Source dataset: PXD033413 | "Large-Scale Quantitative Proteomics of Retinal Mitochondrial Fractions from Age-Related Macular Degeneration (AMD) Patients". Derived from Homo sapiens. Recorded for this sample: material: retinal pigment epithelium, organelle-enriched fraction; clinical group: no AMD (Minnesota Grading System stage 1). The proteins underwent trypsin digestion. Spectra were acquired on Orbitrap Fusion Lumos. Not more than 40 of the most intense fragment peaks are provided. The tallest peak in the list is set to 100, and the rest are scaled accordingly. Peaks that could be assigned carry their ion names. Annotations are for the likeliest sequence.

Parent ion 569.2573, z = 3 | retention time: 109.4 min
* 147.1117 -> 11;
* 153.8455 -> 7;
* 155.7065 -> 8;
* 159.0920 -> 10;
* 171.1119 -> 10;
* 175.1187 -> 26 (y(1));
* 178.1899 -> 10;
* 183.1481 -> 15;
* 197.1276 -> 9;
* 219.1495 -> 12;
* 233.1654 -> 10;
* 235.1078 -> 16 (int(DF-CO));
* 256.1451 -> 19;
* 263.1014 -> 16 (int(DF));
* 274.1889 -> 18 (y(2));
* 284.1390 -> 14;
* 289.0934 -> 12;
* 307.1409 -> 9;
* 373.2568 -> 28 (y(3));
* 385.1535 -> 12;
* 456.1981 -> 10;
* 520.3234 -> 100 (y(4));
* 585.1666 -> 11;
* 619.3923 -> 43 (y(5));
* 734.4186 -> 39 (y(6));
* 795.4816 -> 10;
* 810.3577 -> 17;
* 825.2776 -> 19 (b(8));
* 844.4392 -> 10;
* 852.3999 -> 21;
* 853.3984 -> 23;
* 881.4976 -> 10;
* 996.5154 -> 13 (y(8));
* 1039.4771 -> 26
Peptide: NAC[Carbamidomethyl]GSGYDFDVFVVR
Probability correct: 99%
Elemental formula: C75H108N20O24S; Calculated mass: 1704.7566 Da; Bond coverage: 8 of 14; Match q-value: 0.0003; Taxon: Homo sapiens